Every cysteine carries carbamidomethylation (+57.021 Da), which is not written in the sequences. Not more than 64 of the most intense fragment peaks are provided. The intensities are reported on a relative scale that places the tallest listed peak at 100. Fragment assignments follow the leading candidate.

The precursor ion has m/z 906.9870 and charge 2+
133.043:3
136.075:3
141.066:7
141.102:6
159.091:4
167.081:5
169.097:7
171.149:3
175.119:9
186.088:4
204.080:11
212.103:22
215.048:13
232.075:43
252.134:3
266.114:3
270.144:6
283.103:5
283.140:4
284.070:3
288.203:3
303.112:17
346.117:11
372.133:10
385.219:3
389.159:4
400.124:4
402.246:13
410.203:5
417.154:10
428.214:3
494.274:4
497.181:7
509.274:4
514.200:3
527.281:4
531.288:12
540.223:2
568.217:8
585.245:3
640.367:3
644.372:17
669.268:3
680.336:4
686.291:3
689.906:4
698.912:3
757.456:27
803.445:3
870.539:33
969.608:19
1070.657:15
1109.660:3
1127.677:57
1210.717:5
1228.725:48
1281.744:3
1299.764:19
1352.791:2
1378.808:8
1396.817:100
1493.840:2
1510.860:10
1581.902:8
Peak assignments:
175.12	y(1)
288.20	y(2)
402.25	y(3)
531.29	y(4)
644.37	y(5)
757.46	y(6)
870.54	y(7)
969.61	y(8)
1070.66	y(9)
1127.68	y(10)
1228.73	y(11)
1299.76	y(12)
1396.82	y(13)
698.91	y(13)++
1510.86	y(14)
1581.90	y(15)
232.08	b(2)
303.11	b(3)
417.15	b(4)
585.25	b(6)
686.29	b(7)
385.22	y(3)-NH3
1109.66	y(10)-H2O
1210.72	y(11)-H2O
1281.74	y(12)-H2O
1378.81	y(13)-H2O
689.91	y(13)-H2O++
1493.84	y(14)-NH3
497.18	b(5)-NH3
568.22	b(6)-NH3
669.27	b(7)-NH3
204.08	a(2)
389.16	a(4)
141.10	int PA-CO
169.10	int PA
186.09	int AN
212.10	int NP
252.13	int PAT-H2O
270.14	int PAT
283.14	int ANP
346.12	int CAN
428.21	int PATGT
527.28	int PATGTV
133.04	immonium C(cam)
First choice: ACANPATGTVILLENLR (almost certain)
Chemical formula: C77H133N23O25S | Theoretical neutral mass: 1811.9564 Da | Share of listed intensity explained: 87% | Cleavages seen: 15 of 16 | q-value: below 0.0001 | Precursor neutral mass: 1811.959 Da

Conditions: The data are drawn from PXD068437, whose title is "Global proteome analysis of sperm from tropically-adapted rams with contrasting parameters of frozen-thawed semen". Sample species: Ovis aries. Conditions of this sample: strain: hair sheep. Digest: trypsin. Spectra from Q Exactive Plus.